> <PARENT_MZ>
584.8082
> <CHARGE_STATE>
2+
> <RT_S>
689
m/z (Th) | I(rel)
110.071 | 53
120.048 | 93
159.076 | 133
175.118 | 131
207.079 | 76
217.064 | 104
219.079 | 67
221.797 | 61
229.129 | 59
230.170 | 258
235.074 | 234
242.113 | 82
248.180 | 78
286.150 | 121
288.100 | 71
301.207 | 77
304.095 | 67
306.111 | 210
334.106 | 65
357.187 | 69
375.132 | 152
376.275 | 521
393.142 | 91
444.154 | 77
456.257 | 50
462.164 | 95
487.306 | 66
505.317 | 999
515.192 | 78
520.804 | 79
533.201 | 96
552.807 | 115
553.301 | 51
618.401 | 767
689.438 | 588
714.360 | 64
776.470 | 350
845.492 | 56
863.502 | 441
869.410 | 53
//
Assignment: SAM(+15.99)SSAIEK(+229.16)
Assignment confidence: 99%
Molecular formula: C45[13C]4H86N11[15N]O18S
Monoisotopic mass: 1167.6008 Da
Precursor error: +0.9 ppm
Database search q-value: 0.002
Protein: OmpA-like domain-containing protein (DQK91_12675, A0A6P1ZG84)
Position in protein: 99-107
Assigned peaks: {"y2+": 505.32, "y3+": 618.40, "y4+": 689.44, "y1+": 376.28, "y6+": 863.50, "y5+": 776.47, "whole tag": 230.17, "internal M(+15.99)S": 235.07, "b3+": 306.11, "b4-H2O+": 375.13, "b2+": 159.08, "precursor-CH4SO++": 552.81, "internal M(+15.99)S-H2O": 217.06, "b6-H2O+": 533.20, "b5-H2O+": 462.16, "b4+": 393.14, "b3-CH4SO+": 242.11, "internal M(+15.99)S-CO": 207.08, "b3-H2O+": 288.10, "internal AM(+15.99)": 219.08, "y2-H2O+": 487.31, "y6-H2O+": 845.49}

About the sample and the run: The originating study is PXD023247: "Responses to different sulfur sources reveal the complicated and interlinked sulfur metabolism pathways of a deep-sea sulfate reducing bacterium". The specimen is from Oceanidesulfovibrio marinus. Conditions of this sample: run type: fraction series; strain: CS1; material: cells. Enzyme: trypsin. Run on Q Exactive Plus, fragmented with HCD.